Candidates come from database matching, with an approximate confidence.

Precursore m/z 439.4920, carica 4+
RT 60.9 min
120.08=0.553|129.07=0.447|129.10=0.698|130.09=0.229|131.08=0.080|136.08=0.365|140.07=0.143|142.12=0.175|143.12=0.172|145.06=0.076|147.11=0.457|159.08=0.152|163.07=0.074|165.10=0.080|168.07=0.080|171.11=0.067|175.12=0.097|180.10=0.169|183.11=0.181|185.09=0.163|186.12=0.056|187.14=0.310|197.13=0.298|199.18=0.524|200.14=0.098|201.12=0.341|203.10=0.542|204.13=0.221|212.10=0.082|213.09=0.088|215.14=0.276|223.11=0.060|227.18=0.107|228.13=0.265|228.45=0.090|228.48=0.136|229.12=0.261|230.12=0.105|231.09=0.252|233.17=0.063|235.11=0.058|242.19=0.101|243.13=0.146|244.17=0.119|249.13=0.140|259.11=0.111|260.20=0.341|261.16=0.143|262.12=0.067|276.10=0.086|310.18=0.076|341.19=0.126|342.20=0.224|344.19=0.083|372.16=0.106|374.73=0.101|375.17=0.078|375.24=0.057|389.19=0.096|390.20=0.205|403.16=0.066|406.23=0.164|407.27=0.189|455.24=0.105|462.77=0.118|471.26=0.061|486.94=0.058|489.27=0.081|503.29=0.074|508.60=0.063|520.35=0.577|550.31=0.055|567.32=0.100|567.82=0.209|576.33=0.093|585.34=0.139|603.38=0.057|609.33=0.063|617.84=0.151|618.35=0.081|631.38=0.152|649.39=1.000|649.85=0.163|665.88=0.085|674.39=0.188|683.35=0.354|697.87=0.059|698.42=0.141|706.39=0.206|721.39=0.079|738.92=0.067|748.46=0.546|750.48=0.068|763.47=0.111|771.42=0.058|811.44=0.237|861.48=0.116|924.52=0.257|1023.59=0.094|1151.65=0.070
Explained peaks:
y1-18	129.10
y1-17	130.09
y1	147.11
y2-18	186.12
a2	187.14
b2-18	197.13
y2	204.13
b2	215.14
y6^3	228.45
y3	341.19
b3	344.19
M(ox)QV internal	375.17
LM(ox)Q internal	389.19
y7^2	406.23
y4	455.24
y8^2	462.77
y12^3	471.26
y9-18^2	503.29
y10-18^2	567.32
y10-17^2	567.82
y10^2	576.33
y11^2	649.85
y12-64^2	674.39
y6	683.35
y12-17^2	697.87
y12^2	706.39
y7	811.44
y8	924.52
y9	1023.59
y10	1151.65
Leading candidate: ITELM(ox)QVLKDLNHGK
Confidence: 99%
Chemical formula: C76H131N21O24S
Bond coverage: 12 of 14
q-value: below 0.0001
Source protein: ATP-binding cassette sub-family D member 3 (ABCD3, P28288)
Organism: Homo sapiens
Precursor neutral mass: 1753.939 Da
Order not fixed by the main ion series: I1-T2, D10-L11

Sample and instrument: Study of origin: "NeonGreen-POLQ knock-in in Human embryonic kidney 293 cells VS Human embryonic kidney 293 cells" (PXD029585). The analysed material came from Homo sapiens. Sample conditions: strain: HEK-293T; material: nuclear extract; extract: mNeonGreen-Trap immunoprecipitation. For digestion, trypsin was used. Fragmentation by HCD; spectra measured on Orbitrap Exploris 480.